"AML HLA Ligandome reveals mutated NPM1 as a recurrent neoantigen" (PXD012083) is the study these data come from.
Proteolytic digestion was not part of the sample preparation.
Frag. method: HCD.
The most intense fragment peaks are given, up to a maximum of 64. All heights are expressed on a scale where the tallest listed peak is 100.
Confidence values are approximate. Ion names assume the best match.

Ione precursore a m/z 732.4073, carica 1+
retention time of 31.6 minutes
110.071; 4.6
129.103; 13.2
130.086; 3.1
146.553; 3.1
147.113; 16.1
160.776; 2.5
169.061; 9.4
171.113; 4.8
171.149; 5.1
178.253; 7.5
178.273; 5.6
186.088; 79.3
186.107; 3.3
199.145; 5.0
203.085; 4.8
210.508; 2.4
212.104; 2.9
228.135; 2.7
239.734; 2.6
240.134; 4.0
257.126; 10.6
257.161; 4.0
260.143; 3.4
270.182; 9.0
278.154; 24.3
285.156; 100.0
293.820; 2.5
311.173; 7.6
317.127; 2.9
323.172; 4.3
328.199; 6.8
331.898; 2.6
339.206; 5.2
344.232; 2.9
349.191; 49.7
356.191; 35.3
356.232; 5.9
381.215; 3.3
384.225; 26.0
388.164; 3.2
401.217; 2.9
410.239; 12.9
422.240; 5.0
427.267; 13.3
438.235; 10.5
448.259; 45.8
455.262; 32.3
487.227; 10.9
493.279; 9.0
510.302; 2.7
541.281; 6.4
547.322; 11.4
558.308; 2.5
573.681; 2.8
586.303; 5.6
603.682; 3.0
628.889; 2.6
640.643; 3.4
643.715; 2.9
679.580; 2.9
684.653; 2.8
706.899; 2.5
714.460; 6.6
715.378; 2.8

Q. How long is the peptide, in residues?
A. 7 residues in total.

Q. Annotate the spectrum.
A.
m/z 129.103: y1-18
m/z 147.113: y1
m/z 171.113: int(VA)
m/z 171.149: int(VV-28)
m/z 186.088: b2
m/z 199.145: int(VV)
m/z 203.085: int(AM)
m/z 228.135: int(QV)
m/z 257.161: a3
m/z 260.143: y2-18
m/z 270.182: int(VVA)
m/z 278.154: y2
m/z 285.156: b3
m/z 349.191: y3
m/z 356.232: a4
m/z 384.225: b4
m/z 427.267: a5
m/z 438.235: b5-17
m/z 448.259: y4
m/z 455.262: b5
m/z 558.308: a6
m/z 586.303: b6
m/z 715.378: parent-17

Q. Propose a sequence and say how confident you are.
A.
- GQVVAMK	90%

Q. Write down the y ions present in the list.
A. y1, y2, y3 and y4.